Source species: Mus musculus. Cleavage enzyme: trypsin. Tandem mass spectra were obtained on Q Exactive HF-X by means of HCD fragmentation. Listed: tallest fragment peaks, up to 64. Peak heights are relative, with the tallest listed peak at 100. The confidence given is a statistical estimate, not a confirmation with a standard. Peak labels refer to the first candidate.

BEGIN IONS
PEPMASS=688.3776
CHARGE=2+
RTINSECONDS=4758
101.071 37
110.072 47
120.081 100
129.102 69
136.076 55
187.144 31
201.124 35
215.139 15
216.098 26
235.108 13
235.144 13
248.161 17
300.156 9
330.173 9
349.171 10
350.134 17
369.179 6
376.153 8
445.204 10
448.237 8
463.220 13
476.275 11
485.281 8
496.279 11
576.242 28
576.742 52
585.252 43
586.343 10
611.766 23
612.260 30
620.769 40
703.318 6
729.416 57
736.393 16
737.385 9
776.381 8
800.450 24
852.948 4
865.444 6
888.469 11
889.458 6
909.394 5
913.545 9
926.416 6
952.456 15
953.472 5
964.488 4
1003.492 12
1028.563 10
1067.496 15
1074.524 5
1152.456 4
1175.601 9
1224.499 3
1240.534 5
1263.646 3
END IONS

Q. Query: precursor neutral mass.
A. The expression (m/z − 1.00728) × 2 evaluates to 1374.741 Da.

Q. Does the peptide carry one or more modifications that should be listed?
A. Negative.

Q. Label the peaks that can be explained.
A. y3+ (349.171); y4+ (448.237); y7+ (729.416); y8+ (800.450); y9+ (913.545); y10+ (1028.563); b2+ (201.124); b4+ (463.220); y1-H2O+ (129.102); b4-H2O+ (445.204); int(DLA) (300.156); int(SFD) (350.134); int(PALVD) (496.279); imm F (120.081)

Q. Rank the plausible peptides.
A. LSFDLAPALVDSK - 0.99
Likely also present: QYSHHSSVQDAISQLDSELM[+15.9949]DITK (4+), giving y2+ (248.161); y4+ (476.275); y6+ (736.393); b8+ (926.416); y9+ (1067.496); b11+ (1240.534)